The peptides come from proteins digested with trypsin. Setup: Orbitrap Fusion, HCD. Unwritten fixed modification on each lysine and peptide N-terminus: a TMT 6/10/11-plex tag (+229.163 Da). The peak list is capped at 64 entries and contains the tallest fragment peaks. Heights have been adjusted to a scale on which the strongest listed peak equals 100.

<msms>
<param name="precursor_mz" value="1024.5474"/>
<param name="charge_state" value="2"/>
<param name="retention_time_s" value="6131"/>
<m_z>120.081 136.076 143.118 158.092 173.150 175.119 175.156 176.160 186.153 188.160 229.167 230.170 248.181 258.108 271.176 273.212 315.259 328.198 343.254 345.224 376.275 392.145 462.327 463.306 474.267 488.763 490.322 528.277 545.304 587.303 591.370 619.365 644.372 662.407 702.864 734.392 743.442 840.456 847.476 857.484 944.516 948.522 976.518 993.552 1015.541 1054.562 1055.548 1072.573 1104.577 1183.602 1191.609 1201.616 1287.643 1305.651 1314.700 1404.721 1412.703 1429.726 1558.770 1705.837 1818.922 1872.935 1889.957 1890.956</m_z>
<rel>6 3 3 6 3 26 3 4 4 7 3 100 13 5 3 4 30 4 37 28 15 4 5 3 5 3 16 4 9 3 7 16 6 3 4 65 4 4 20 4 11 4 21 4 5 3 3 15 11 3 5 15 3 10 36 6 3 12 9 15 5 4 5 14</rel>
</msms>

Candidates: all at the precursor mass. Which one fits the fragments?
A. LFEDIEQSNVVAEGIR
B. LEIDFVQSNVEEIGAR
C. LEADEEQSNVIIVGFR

A: LFEDIEQSNVVAEGIR. Matched b and y ions by option: 24 for A, 6 for B and 4 for C.

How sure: confident, 99%
Matched peaks: 230.170 is whole tag, 734.392 is b4, 343.254 is b1, 1314.700 is y12, 315.259 is a1, 345.224 is y3, 175.119 is y1, 976.518 is b6, 847.476 is b5, 490.322 is b2, 619.365 is b3, 1072.573 is y10, 1201.616 is y11, 1705.837 is y15, 1429.726 is y13, 1104.577 is b7, 944.516 is y9, 1305.651 is b9, 1558.770 is y14, 545.304 is y5, 591.370 is a3, 120.081 is Imm-F, 158.092 is y1-NH3, 1404.721 is b10, 644.372 is y6, 474.267 is y4, 1015.541 is parent-H2O^2, 462.327 is a2, 1191.609 is b8, 258.108 is int. EQ, 743.442 is y7, 328.198 is y3-NH3, 528.277 is y5-NH3, 857.484 is y8, 392.145 is int. FED, 948.522 is a6, 840.456 is y8-NH3, 271.176 is y2-NH3, 1287.643 is b9-H2O, 1183.602 is y11-H2O, 1054.562 is y10-H2O, 1412.703 is y13-NH3, 1055.548 is y10-NH3